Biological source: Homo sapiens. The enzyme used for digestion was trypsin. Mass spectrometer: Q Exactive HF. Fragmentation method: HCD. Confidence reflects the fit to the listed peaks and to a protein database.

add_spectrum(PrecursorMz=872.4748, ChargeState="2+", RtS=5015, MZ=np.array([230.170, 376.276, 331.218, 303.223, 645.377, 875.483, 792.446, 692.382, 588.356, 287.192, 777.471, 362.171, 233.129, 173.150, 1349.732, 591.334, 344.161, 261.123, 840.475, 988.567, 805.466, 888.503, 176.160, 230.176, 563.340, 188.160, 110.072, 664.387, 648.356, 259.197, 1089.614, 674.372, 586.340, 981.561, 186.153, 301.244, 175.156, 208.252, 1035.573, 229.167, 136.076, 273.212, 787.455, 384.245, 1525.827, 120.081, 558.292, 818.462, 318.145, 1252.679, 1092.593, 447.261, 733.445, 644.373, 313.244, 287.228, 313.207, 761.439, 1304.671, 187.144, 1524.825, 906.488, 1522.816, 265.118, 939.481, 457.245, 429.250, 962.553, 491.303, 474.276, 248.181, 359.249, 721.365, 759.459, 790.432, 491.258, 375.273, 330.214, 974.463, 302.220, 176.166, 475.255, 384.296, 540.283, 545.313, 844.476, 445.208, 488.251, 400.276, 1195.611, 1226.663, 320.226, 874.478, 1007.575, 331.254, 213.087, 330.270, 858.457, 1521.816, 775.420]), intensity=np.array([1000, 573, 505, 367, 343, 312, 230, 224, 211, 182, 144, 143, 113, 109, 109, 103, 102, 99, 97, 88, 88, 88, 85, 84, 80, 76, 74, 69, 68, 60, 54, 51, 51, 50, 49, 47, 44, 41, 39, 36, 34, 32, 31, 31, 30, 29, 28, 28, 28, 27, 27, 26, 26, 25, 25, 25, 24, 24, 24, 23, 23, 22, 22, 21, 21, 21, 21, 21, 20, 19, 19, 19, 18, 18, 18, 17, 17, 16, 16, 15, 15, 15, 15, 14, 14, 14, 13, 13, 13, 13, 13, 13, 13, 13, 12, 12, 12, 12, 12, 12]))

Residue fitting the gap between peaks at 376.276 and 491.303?
For a gap of 115.027, the match is aspartate (D), with residue mass 115.027.

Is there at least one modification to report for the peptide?
Yes. Modification(s): a TMT 6/10/11-plex tag on the N-terminus, oxidation on M6 and a TMT 6/10/11-plex tag on K11.

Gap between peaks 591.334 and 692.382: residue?
Measured gap 101.048 versus residue mass 101.048: a match to threonine (T).

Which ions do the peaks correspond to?
120.081 is Imm-F; 136.076 is Imm-Y; 230.170 is intact tag; 303.223 is a(1); 331.218 is b(1); 344.161 is int PYT-H2O; 359.249 is y(1)-NH3; 362.171 is int PYT; 376.276 is y(1); 400.276 is a(2); 474.276 is y(2)-NH3; 475.255 is int PYTI; 491.303 is y(2); 563.340 is a(3); 588.356 is y(3); 591.334 is b(3); 645.377 is y(4); 664.387 is a(4); 674.372 is b(4)-H2O; 692.382 is b(4); 775.420 is y(5)-NH3; 777.471 is a(5); 787.455 is b(5)-H2O; 792.446 is y(5); 805.466 is b(5); 840.475 is precursor-CH4SO 2+; 875.483 is y(6)-CH4SO; 888.503 is b(6)-CH4SO; 939.481 is y(6); 988.567 is y(7)-CH4SO; 1035.573 is b(7)-CH4SO; 1089.614 is y(8)-CH4SO; 1092.593 is b(8)-CH4SO; 1252.679 is y(9)-CH4SO; 1304.671 is b(10)-CH4SO; 1349.732 is y(10)-CH4SO

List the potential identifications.
[TMT6plex]-TPYTIM[Oxidation]FGPDK[TMT6plex]
Estimated probability: 0.99
Competing matches: none in contention